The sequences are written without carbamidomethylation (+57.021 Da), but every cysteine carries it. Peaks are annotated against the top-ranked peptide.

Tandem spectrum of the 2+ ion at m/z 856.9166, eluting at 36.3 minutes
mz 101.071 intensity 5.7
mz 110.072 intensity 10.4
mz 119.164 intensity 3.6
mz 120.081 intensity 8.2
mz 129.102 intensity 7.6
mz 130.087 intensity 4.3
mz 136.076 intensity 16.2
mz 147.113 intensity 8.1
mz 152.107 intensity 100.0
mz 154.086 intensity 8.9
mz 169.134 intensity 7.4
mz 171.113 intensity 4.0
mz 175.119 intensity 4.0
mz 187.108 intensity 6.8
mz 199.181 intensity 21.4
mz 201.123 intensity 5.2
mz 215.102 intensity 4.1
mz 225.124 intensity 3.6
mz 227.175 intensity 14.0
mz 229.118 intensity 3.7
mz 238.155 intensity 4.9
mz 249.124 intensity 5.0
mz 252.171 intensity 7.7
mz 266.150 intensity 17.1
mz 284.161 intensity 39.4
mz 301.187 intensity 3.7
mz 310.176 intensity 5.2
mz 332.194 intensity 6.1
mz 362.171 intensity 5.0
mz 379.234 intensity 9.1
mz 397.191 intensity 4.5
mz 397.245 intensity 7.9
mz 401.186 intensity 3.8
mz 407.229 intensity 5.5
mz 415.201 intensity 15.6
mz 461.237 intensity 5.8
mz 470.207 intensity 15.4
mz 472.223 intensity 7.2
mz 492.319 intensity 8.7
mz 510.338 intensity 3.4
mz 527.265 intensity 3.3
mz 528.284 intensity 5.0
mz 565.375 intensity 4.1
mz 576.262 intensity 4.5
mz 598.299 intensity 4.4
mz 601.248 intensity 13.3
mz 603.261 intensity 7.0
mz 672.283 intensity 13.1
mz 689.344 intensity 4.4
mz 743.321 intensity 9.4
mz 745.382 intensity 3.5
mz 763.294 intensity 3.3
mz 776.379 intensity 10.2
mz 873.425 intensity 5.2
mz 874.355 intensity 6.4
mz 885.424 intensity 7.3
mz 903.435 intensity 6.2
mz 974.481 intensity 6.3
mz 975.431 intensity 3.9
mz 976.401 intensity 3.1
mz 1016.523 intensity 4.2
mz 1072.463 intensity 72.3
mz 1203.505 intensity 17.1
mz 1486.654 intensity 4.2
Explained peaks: 147.11 [y(1)+], 310.18 [y(2)+], 470.21 [y(3)+], 601.25 [y(4)+], 672.28 [y(5)+], 743.32 [y(6)+], 874.36 [y(7)+], 1072.46 [y(9)+], 1203.51 [y(10)+], 1486.65 [y(12)+], 227.18 [b(2)+], 129.10 [y(1)-H2O+], 130.09 [y(1)-NH3+], 492.32 [b(4)-H2O+], 199.18 [a(2)+], 379.23 [internal LSK(cr)-H2O], 397.19 [internal SK(cr)M-H2O], 397.25 [internal LSK(cr)], 401.19 [internal PTMA], 415.20 [internal SK(cr)M], 472.22 [internal PTMAA], 528.28 [internal LSK(cr)M], 603.26 [internal PTMAAM], 136.08 [Y immonium]
Peptide matches:
#1 LLSK(cr)MPTMAAMCYK [0.99]
PTMs: crotonylation on K4; Calculated mass: 1711.8170 Da; Matched intensity: 46%; Protein: Citrate synthase (gltA, P0ABH7); Protein positions: 165-178; Neutral mass: 1711.819 Da; Order taken from the database: S3-K4, P6-T7

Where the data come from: Sample from Escherichia coli. Sample details: material: whole-cell protein; genotype: wild type; extract: crotonyl-lysine peptide enrichment. Proteolysis: trypsin. Acquired on Q Exactive with HCD.